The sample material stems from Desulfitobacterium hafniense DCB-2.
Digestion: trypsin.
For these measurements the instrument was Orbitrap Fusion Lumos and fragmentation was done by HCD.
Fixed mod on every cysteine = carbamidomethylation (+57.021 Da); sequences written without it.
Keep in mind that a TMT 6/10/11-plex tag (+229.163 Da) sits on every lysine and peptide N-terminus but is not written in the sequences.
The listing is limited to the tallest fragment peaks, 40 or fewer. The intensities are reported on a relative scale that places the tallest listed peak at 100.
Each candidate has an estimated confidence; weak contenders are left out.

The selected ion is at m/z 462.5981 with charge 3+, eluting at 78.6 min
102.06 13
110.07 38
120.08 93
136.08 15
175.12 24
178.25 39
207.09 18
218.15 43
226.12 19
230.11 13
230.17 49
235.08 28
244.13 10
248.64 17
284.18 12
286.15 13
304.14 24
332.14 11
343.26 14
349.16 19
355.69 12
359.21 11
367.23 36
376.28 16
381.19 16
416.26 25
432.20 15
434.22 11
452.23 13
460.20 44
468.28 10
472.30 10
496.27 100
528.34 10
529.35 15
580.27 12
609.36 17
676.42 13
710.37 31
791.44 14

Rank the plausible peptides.
HEVDFLIQR - 99%

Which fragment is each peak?
immonium E = 102.06, immonium H = 110.07, immonium F = 120.08, y1 = 175.12, cleaved tag = 230.17, b2(2+) = 248.64, y2-17 = 286.15, b4(2+) = 355.69, b1 = 367.23, y3 = 416.26, a2 = 468.28, b2 = 496.27, y4 = 529.35, y5 = 676.42, b4 = 710.37, y6 = 791.44

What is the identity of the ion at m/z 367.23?
m/z 367.23: b1, the first residue (H), charge 1+.

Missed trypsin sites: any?
Count: 0.

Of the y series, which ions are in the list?
y1, y3, y4, y5 and y6.

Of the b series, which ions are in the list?
b1, b2 and b4.